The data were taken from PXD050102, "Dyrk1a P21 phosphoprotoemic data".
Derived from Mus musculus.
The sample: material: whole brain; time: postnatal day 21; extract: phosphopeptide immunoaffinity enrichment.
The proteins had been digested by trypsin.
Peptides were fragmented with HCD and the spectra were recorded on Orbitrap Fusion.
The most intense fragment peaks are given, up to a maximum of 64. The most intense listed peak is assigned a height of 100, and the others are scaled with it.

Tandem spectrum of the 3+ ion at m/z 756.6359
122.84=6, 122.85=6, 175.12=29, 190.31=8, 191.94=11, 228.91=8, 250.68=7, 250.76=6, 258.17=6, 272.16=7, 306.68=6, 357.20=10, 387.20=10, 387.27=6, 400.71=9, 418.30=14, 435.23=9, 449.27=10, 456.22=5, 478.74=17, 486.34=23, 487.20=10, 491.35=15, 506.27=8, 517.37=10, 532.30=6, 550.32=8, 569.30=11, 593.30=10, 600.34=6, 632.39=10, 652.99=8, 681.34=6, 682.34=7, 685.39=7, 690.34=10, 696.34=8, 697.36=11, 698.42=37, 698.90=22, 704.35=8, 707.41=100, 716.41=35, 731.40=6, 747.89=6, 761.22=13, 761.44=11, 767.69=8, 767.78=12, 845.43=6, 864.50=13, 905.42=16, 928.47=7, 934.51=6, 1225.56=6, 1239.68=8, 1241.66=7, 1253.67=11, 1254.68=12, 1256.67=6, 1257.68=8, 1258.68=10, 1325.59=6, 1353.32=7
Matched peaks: 175.12 is y1+; 905.42 is y9-H3PO4+; 593.30 is y5+; 357.20 is b4-H3PO4++; 400.71 is b5-H3PO4++; 704.35 is y6-H2O+; 506.27 is y4+; 682.34 is a3+; 272.16 is b2++; 306.68 is b3-H3PO4++
Likeliest peptide: (tmtpro)-THS(ph)TSS(ph)SIGS(ph)GESPFSR 15%; alternatively (tmtpro)-THS(ph)TSSS(ph)IGS(ph)GESPFSR 15%; alternatively (tmtpro)-T(ph)HSTSS(ph)SIGS(ph)GESPFSR 5%; alternatively (tmtpro)-T(ph)HSTSSS(ph)IGS(ph)GESPFSR 5%
Localization is not certain.
Neutral mass: 2266.886 Da